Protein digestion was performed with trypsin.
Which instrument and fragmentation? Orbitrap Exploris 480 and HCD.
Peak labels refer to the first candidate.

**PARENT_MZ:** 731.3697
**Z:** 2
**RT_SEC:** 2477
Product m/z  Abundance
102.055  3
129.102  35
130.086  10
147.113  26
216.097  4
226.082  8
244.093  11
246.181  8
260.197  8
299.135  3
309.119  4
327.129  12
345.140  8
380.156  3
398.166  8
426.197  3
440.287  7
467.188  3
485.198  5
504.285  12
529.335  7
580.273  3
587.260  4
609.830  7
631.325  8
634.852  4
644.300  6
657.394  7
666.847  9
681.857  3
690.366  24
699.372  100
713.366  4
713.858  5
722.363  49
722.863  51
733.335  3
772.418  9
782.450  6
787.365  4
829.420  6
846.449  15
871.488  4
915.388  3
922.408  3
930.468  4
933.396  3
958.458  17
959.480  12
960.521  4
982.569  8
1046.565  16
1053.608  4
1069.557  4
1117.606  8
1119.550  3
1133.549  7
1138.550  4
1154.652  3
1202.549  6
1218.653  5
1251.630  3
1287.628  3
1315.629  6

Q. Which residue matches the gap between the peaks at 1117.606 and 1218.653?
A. It works out to 101.047, which fits threonine (T) (residue mass 101.048).

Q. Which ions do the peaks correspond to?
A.
- y1, 147.113
- y2, 260.197
- y4, 504.285
- y7, 846.449
- y9, 1046.565
- y10, 1117.606
- y11, 1218.653
- y11++, 609.830
- y12++, 666.847
- b2, 244.093
- b3, 345.140
- b8, 829.420
- b9, 958.458
- b11, 1202.549
- b12, 1315.629
- y1-H2O, 129.102
- y1-NH3, 130.086
- y4-CH4SO, 440.287
- y7-CH4SO, 782.450
- y9-CH4SO, 982.569
- y10-CH4SO, 1053.608
- y11-CH4SO, 1154.652
- y12-CH4SO++, 634.852
- b2-H2O, 226.082
- b3-H2O, 327.129
- b4-H2O, 398.166
- b5-H2O, 485.198
- b11-CH4SO, 1138.550
- b12-CH4SO, 1251.630
- a1, 102.055
- a2, 216.097
- a9, 930.468
- a12, 1287.628
- parent-CH4SO++, 699.372
- parent-H2O++, 722.363
- parent-NH3++, 722.863

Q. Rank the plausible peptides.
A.
- ENTASIGREPM(ox)IK (0.99)
Looks chimeric with: EAKDM(ox)VDGAPSVVK (2+), giving y2 246.181, y5 529.335, y7 657.394, y8 772.418, y9 871.488, b9 933.396, y11 1133.549